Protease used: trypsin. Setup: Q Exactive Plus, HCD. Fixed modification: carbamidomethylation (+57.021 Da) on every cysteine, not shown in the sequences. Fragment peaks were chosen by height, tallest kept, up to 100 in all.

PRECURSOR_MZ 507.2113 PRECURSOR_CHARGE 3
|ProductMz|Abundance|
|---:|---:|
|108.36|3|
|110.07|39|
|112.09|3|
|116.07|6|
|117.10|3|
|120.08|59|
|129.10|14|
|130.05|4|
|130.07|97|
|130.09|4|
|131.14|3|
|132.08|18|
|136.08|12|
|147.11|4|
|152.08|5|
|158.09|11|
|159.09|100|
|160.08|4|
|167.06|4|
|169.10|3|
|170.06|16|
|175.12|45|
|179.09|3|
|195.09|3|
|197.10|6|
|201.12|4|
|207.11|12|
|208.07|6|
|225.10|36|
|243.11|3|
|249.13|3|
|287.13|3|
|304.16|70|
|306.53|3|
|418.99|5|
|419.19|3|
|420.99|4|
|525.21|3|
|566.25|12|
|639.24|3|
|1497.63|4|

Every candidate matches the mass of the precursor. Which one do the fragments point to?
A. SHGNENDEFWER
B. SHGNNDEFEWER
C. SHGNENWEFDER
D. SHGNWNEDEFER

Choice C (SHGNENWEFDER). Looking at matched b and y ions, we get 5 for A, 3 for B, 7 for C and 3 for D.

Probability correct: 99%
Ions assigned: y1 (175.12), y2 (304.16), y3 (419.19), y4 (566.25), b2 (225.10), b5 (525.21), b6 (639.24), y1-NH3 (158.09), y2-NH3 (287.13), a2 (197.10), int. HG (195.09), H immonium (110.07), R-NH3 immonium (112.09), F immonium (120.08), W immonium (159.09)